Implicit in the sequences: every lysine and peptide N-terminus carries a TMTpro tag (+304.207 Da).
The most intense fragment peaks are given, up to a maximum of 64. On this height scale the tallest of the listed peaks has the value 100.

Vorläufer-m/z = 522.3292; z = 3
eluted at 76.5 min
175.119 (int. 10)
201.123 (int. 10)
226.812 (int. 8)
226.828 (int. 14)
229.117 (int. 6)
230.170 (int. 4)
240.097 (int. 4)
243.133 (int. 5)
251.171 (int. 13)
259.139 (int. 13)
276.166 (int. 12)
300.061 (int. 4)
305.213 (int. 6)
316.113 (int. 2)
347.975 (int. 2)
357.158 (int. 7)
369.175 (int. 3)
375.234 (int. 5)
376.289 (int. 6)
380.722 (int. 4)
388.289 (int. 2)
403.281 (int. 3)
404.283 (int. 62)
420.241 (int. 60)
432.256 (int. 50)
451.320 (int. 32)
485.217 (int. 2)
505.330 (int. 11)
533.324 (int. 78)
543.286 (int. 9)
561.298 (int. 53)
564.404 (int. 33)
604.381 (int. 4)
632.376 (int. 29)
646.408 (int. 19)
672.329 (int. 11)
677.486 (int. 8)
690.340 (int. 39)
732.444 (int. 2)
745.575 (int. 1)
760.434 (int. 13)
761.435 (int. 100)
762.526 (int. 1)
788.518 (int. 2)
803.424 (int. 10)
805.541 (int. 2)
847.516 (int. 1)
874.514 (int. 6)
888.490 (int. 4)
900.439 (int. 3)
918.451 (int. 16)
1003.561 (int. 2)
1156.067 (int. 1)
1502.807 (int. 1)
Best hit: VPMQQLLK (confidence 99%)
PTMs: only the fixed ones
Calculated monoisotopic mass: 1563.9668 Da
Precursor mass error: -0.6 ppm
Cleavages seen: 6 of 7
Residues whose order the peaks leave open: P2-M3
Explained peaks:
m/z 451.320: y1
m/z 564.404: y2
m/z 677.486: y3
m/z 805.541: y4
m/z 403.281: y4²⁺
m/z 404.283: b1
m/z 632.376: b3
m/z 760.434: b4
m/z 888.490: b5
m/z 788.518: y4-NH3
m/z 376.289: a1
m/z 604.381: a3
m/z 732.444: a4
m/z 357.158: int. PMQ
m/z 485.217: int. PMQQ
m/z 305.213: tag ion
Apparently also in the isolation window: DLLDLEEGVTR (3+, m/z 521.96): y1 175.119, y2 276.166, y3 375.234, y4 432.256, b2 533.324, y5 561.298, b3 646.408, y6 690.340, b4 761.435, y7 803.424, b5 874.514, y8 918.451, b6 1003.561

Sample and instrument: Proteins were proteolysed with trypsin. The mass spectrometer was Orbitrap Fusion Lumos.